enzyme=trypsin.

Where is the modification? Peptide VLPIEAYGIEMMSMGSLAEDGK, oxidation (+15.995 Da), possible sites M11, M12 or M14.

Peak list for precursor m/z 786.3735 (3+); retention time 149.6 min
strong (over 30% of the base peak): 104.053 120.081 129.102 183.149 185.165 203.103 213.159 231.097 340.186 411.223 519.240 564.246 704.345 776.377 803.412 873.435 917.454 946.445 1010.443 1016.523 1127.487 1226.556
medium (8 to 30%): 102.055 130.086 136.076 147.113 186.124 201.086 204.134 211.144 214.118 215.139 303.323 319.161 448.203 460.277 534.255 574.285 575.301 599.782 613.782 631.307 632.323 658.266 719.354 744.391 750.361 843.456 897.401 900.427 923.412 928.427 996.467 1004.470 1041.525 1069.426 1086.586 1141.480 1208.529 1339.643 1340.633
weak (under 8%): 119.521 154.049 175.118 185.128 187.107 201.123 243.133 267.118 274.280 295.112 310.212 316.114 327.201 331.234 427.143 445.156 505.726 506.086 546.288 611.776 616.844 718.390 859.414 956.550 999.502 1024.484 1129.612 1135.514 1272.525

The modification is placed on M14, which gives VLPIEAYGIEMMSM[+15.9949]GSLAEDGK. Modification at M14 explains y10++ at 505.726, y9 at 923.412 and y10 at 1010.443; modification at M12 does not. y9 at 923.412, y10 at 1010.443 and y11 at 1141.480 can be matched with the modification on M14, but not with it on M11.

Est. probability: 0.99
Peak assignments:
immonium E	102.055
immonium M	104.053
y1-H2O	129.102
y1-NH3	130.086
immonium Y	136.076
y1	147.113
a2	185.165
y2-H2O	186.124
y2-NH3	187.107
y2	204.134
b2	213.159
b3	310.212
internal AED	316.114
y3	319.161
internal PIE	340.186
internal PIEA	411.223
y4	448.203
y10++	505.726
y5	519.240
internal PIEAY	574.285
internal PIEAYG	631.307
y6	632.323
y7	719.354
y8	776.377
b8	843.456
y9-CH4SO	859.414
y9	923.412
y10-CH4SO	946.445
b9	956.550
y10	1010.443
y11	1141.480
y12-CH4SO	1208.529
y12	1272.525